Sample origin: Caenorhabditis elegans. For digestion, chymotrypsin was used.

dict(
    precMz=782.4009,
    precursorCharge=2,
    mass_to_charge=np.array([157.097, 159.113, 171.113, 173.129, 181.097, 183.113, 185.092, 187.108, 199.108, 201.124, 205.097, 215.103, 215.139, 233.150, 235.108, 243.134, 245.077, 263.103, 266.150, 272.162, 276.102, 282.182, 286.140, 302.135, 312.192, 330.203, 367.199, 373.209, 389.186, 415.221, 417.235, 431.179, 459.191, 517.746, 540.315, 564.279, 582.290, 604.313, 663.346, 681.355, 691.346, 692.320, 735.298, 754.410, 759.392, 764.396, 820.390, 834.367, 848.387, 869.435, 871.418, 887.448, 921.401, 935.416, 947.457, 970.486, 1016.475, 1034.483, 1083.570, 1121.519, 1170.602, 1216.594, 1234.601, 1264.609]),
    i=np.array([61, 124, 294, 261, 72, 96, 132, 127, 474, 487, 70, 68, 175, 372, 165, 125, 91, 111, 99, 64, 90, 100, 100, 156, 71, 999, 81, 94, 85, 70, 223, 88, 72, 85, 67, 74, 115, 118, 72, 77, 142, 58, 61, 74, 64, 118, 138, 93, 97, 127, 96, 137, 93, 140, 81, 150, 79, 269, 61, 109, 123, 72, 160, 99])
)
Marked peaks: y2+ at 233.150, y3+ at 330.203, y4+ at 417.235, y11+ at 1264.609, b2+ at 201.124, b4+ at 415.221, b7+ at 759.392, b8+ at 887.448, b9+ at 1034.483, b9++ at 517.746, b11+ at 1234.601, y2-H2O+ at 215.139, y3-H2O+ at 312.192, b2-H2O+ at 183.113, b3-H2O+ at 282.182, b8-H2O+ at 869.435, b9-CH4SO+ at 970.486, b9-H2O+ at 1016.475, b10-CH4SO+ at 1083.570, b11-CH4SO+ at 1170.602, b11-H2O+ at 1216.594, a2+ at 173.129, internal-SP-CO at 157.097, internal-SV-CO at 159.113, internal-PT-CO at 171.113, internal-PT-H2O at 181.097, internal-SP at 185.092, internal-SV at 187.108, internal-PT at 199.108, internal-VD at 215.103, internal-DE at 245.077, internal-QM[Oxidation] at 276.102, internal-SPT at 286.140, internal-SVD at 302.135, internal-QM[Oxidation]I at 389.186, internal-SVDE at 431.179
Best candidate: ISVDESKQM[Oxidation]ISPTL, probability 0.99
Molecular formula: C66H114N16O25S
Calculated mass: 1562.7862 Da
Mass error: +0.7 ppm
Matched intensity: 70%
Source protein: Large ribosomal subunit protein bL9m (mrpl-9, Q95X39)
Protein positions: 218-231
Taxon: Caenorhabditis elegans
Neutral mass: 1562.787 Da